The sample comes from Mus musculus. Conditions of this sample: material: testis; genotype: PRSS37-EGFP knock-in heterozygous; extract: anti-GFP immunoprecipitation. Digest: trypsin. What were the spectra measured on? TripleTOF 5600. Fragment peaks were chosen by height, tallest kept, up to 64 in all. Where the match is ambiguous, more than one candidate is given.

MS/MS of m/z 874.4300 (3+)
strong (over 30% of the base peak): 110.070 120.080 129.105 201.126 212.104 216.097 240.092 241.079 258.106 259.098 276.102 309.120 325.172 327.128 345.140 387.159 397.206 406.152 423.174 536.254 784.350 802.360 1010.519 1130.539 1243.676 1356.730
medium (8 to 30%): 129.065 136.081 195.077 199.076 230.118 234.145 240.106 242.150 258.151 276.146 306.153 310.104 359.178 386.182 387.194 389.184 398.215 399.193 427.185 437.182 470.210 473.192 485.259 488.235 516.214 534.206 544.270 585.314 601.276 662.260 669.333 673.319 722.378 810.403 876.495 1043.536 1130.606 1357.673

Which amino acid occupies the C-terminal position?
K = lysine.

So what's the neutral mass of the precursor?
That works out to 2620.268 Da: (m/z − 1.00728) × 3.

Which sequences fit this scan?
EQSQEQFQM[+15.9949]IIISLKEEFYSK
Reliability: confident, 99%
Not ruled out: none

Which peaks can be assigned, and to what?
240.09 b2-H2O, 802.36 y6, 258.11 b2, 327.13 b3-H2O, 120.08 F immonium, 345.14 b3, 1243.68 y10, 241.08 b2-NH3, 1010.52 y16 2+, 1130.54 y18-NH3 2+, 397.21 y3, 784.35 y6-H2O, 1356.73 y11, 536.25 int(FQM[+15.9949]I), 473.19 b4, 673.32 y5, 1043.54 y8, 230.12 a2, 389.18 int(QM[+15.9949]I), 234.15 y2, 544.27 y4

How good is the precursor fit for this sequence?
Calculation gives m/z 874.4316, hence an error of -1.9 ppm.